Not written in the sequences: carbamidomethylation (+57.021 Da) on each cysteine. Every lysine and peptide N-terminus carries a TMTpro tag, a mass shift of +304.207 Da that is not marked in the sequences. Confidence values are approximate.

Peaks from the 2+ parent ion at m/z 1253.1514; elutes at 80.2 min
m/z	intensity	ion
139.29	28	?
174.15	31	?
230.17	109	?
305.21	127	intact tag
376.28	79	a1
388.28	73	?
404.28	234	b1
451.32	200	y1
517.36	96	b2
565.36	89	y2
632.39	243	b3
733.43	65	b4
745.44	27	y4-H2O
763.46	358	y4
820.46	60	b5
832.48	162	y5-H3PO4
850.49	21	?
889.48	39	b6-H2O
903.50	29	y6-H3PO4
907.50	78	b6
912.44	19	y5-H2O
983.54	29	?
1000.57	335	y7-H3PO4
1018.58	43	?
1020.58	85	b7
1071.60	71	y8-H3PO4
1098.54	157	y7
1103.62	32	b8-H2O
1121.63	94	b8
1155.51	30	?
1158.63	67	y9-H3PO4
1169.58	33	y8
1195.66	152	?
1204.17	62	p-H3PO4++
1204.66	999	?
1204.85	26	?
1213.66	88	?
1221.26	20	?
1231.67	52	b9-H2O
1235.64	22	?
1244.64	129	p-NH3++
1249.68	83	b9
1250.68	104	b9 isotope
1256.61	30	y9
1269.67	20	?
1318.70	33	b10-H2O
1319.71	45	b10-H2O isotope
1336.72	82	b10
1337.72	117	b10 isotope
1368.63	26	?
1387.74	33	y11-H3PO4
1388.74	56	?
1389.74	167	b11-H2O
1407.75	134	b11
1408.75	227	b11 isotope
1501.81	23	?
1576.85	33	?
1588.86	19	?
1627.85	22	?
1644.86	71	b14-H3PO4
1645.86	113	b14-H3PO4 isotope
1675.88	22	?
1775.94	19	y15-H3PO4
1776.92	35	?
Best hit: VLDTSSLTQSAPAS(ph)PTNK
Confidence in the match: near certain, 99%
Not ruled out: none close
Elemental formula: C92[13C]14H180N23[15N]4O39P | Calculated monoisotopic mass: 2504.3020 Da | Intensity explained: 69% | Bond coverage: 14 of 17 | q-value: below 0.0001 | Protein: Regulatory-associated protein of mTOR (RPTOR, Q8N122) | Protein's organism: Homo sapiens | Neutral mass: 2504.288 Da | Residues whose order the peaks leave open: P12-S14, P15-T16

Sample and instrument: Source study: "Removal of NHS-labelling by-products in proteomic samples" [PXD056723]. The study covers Homo sapiens and Bos taurus. Sample conditions: strain: Expi293; material: cell line tryptic peptides; treatment: pooled quench conditions; extract: phosphopeptide enriched (Zr IMAC); pooled channels: Tris, hydroxylamine, methylamine quench. Protein digestion was performed with trypsin. Instrument: Orbitrap Ascend (fragmentation by HCD).